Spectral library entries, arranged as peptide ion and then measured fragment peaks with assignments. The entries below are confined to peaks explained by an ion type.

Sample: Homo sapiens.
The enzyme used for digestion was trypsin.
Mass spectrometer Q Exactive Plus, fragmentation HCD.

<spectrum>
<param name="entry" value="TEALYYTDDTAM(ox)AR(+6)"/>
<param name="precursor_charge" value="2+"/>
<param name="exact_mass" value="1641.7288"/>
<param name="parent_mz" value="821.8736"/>
<mz_values>157.133 181.140 185.127 201.087 203.103 231.098 249.159 252.175 265.117 277.156 284.123 299.138 302.135 314.171 327.132 348.191 387.225 397.207 415.221 507.299 550.286 560.271 571.299 578.288 605.765 622.322 686.323 737.353 801.350 838.401 902.398 1001.463 1047.458 1048.426 1065.462 1164.528 1210.522 1228.527 1341.614 1412.643</mz_values>
<intensity_values>5 7 5 2 21 61 5 2 4 4 5 5 100 3 2 4 9 5 18 8 4 5 11 3 3 5 11 9 12 24 39 42 4 2 56 40 3 41 7 5</intensity_values>
<label>"internal-AL-28" "y(1)" "internal-AL" "internal-EA" "a(2)" "b(2)" "internal-LY-28" "y(2)" "internal-YT" "internal-LY" "b(3)-18" "internal-YY-28" "b(3)" "internal-EAL" "internal-YY" "internal-ALY" "a(4)" "b(4)-18" "b(4)" "y(5)-64" "a(5)" "b(5)-18" "y(5)" "b(5)" "y(10)-18(2+)" "y(6)-64" "y(6)" "y(7)-64" "y(7)" "y(8)-64" "y(8)" "y(9)-64" "y(9)-18" "y(9)-17" "y(9)" "y(10)-64" "y(10)-18" "y(10)" "y(11)" "y(12)"</label>
</spectrum>
Est. probability: 99%

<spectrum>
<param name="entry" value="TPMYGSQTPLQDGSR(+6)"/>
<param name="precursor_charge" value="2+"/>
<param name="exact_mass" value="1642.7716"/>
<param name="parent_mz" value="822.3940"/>
<mz_values>171.113 181.139 199.108 201.106 221.092 229.100 267.116 295.110 312.138 325.193 330.150 392.165 440.220 449.187 465.217 475.205 493.212 532.224 550.233 568.283 619.256 657.826 681.368 747.313 761.384 762.862 763.361 765.324 771.870 778.416 813.391 848.362 866.371 879.462 989.516 990.495 1007.521 1076.537 1094.554 1133.567 1134.555 1151.576 1296.633 1297.621 1314.641 1445.681</mz_values>
<intensity_values>31 6 32 14 3 17 11 5 16 43 29 9 11 4 13 3 15 5 5 7 3 3 4 7 5 5 5 7 22 83 9 5 5 38 3 7 19 3 29 6 7 100 4 5 70 34</intensity_values>
<label>"a(2)" "y(1)" "b(2)" "internal-PM-28" "internal-YG" "internal-PM" "internal-MY-28" "internal-MY" "b(3)-18" "y(3)" "b(3)" "internal-PMY" "y(4)" "internal-PMYG" "a(4)" "b(4)-18" "b(4)" "b(5)-18" "b(5)" "y(5)" "b(6)-18" "y(12)(2+)" "y(6)" "b(7)-18" "y(7)-17" "y(14)-18(2+)" "y(14)-17(2+)" "b(7)" "y(14)(2+)" "y(7)" "precursor-18(2+)" "b(8)-18" "b(8)" "y(8)" "y(9)-18" "y(9)-17" "y(9)" "y(10)-18" "y(10)" "y(11)-18" "y(11)-17" "y(11)" "y(12)-18" "y(12)-17" "y(12)" "y(13)"</label>
</spectrum>
Est. probability: 99%

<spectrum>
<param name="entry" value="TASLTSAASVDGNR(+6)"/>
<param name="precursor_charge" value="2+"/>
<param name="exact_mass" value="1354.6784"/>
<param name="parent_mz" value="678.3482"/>
<mz_values>145.097 159.077 171.078 173.092 173.128 181.140 187.109 187.145 189.088 201.123 212.104 215.139 230.114 242.114 260.124 284.161 302.172 335.176 345.215 352.204 355.197 373.207 456.246 467.228 474.253 543.277 566.302 614.317 653.332 707.338 724.369 777.388 795.406 864.431 865.419 882.439 983.486 1096.570 1183.600</mz_values>
<intensity_values>37 3 4 40 19 8 3 7 3 13 4 6 5 48 38 9 7 2 2 55 20 4 7 12 3 3 14 3 37 4 56 3 45 4 4 80 100 15 29</intensity_values>
<label>"a(2)" "internal-AS" "internal-TS-18" "b(2)" "internal-SL-28" "y(1)" "internal-SV" "internal-LT-28" "internal-TS" "internal-SL" "internal-SAA-18" "internal-LT" "internal-SAA" "b(3)-18" "b(3)" "internal-SLT-18" "internal-SLT" "y(3)-17" "a(4)" "y(3)" "b(4)-18" "b(4)" "b(5)-18" "y(4)" "b(5)" "b(6)-18" "y(5)" "b(7)-18" "y(6)" "y(7)-17" "y(7)" "y(8)-18" "y(8)" "y(9)-18" "y(9)-17" "y(9)" "y(10)" "y(11)" "y(12)"</label>
</spectrum>
Est. probability: 99%